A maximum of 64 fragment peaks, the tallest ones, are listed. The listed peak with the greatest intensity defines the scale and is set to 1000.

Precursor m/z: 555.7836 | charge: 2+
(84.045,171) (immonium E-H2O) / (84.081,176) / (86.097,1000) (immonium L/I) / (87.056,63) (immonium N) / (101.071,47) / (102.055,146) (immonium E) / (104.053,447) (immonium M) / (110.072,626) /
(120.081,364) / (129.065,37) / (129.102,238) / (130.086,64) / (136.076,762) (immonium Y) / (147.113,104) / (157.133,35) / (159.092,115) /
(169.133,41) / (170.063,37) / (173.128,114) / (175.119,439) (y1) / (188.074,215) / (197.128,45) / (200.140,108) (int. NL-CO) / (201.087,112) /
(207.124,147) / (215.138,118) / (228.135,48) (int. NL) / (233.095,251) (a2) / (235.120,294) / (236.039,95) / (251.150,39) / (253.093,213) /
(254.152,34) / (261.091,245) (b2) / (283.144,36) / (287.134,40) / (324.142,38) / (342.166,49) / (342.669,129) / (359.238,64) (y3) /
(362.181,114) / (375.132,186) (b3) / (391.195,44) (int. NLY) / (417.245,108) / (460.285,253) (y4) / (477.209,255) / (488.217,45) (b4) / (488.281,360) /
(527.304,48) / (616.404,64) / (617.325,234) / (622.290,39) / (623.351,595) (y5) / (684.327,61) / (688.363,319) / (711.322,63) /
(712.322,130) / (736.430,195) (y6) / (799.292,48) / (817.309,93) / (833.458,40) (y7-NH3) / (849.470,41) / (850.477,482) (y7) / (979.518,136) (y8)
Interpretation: MENLYTALR
Certainty: confident, 99%
Formula: C48H79N13O15S
Matched intensity: 51%
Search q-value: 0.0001
Observed mass: 1109.553 Da
Order taken from the database: A7-L8

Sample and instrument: Proteins were subjected to digestion with trypsin. Run on Q Exactive Plus.